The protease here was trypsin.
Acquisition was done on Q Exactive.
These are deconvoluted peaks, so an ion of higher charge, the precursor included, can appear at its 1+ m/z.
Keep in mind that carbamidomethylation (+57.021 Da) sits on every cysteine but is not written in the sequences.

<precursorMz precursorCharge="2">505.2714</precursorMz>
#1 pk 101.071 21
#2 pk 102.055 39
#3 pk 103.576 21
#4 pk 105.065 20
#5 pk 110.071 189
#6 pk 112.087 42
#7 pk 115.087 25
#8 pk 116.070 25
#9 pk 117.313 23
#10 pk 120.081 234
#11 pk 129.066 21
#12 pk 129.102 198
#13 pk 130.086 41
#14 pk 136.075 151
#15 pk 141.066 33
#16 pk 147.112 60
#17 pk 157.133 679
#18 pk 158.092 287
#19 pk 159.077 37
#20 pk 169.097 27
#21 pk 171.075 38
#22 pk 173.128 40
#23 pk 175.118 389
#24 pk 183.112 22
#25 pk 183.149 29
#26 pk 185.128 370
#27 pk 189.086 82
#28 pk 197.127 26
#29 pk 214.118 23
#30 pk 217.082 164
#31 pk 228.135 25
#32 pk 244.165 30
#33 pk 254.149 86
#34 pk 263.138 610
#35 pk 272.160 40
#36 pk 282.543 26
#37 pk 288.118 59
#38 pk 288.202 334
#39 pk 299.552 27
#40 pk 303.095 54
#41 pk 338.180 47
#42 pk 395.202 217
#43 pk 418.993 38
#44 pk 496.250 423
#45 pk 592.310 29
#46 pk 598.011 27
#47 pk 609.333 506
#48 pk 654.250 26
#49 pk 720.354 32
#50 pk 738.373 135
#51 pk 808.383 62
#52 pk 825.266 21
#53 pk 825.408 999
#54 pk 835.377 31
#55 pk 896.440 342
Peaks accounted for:
175.118: y1
338.180: y2
395.202: y3
496.250: y4
609.333: y5
738.373: y6
825.408: y7
896.440: y8
185.128: b2
272.160: b3
158.092: y1-NH3
592.310: y5-NH3
808.383: y7-NH3
254.149: b3-H2O
157.133: a2
244.165: a3
141.066: internal AS-H2O
159.077: internal AS
189.086: internal SE-CO
217.082: internal SE
288.118: internal ASE
102.055: imm. E
112.087: imm. R-NH3
136.075: imm. Y
What it could be:
1. LASELTGYR [0.99]
PTMs: none
Molecular formula: C44H72N12O15
Calculated mass: 1008.5240 Da
Precursor error: +4.2 ppm
Matched intensity: 69%
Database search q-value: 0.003
Measured neutral mass: 1008.528 Da